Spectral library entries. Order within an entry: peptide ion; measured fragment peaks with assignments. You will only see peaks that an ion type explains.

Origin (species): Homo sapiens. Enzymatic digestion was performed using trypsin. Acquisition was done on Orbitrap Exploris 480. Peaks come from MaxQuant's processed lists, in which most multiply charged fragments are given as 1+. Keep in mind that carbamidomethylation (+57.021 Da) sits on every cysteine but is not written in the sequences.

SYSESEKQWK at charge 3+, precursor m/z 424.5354
136.076 36 Imm-Y
147.114 11 y1+
189.088 18 internal-SE-CO
217.083 14 internal-SE
223.109 85 a2+
251.104 8 b2+
333.192 10 y2+
589.352 6 y4+
805.424 48 y6+
916.456 10 y7-H2O+
934.466 11 y7+
1003.488 10 y8-H2O+
1021.499 100 y8+
1166.549 8 y9-H2O+
1184.561 20 y9+
Estimated confidence: 99%

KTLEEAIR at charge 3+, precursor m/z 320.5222
102.055 100 Imm-E
157.134 10 internal-AI-CO
175.120 93 y1+
180.124 9 y3++
185.130 7 internal-AI
212.140 8 b2-H2O+
213.124 8 b2-NH3+
215.140 6 internal-TL
230.151 13 b2+
271.176 11 y2-NH3+
288.204 90 y2+
325.224 9 b3-H2O+
343.236 31 b3+
359.242 99 y3+
454.269 14 b4-H2O+
470.275 34 y4-H2O+
472.279 30 b4+
488.285 48 y4+
599.316 9 y5-H2O+
601.323 15 b5+
Estimated confidence: 99%

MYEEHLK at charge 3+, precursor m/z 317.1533
102.056 5 Imm-E
104.053 73 Imm-M
110.072 12 Imm-H
129.103 21 y1-H2O+
130.087 10 y1-NH3+
136.076 100 Imm-Y
147.114 18 y1+
260.198 12 y2+
265.119 24 internal-YE-CO
267.115 17 a2+
293.114 9 internal-YE
378.142 8 internal-EEH-H2O
380.195 6 internal-EHL
396.152 9 internal-EEH
397.258 9 y3+
508.289 11 y4-H2O+
526.301 28 y4+
559.218 4 internal-YEEH
637.334 39 y5-H2O+
655.344 55 y5+
801.383 16 y6-NH3+
818.408 43 y6+
Estimated confidence: 99%

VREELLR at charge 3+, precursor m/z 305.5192
102.055 20 Imm-E
175.121 46 y1+
239.151 20 b2-NH3+
256.178 12 b2+
288.204 100 y2+
385.221 15 b3+
401.289 25 y3+
486.268 19 a4+
514.264 61 b4+
797.464 41 y6-H2O+
815.477 90 y6+
Estimated confidence: 99%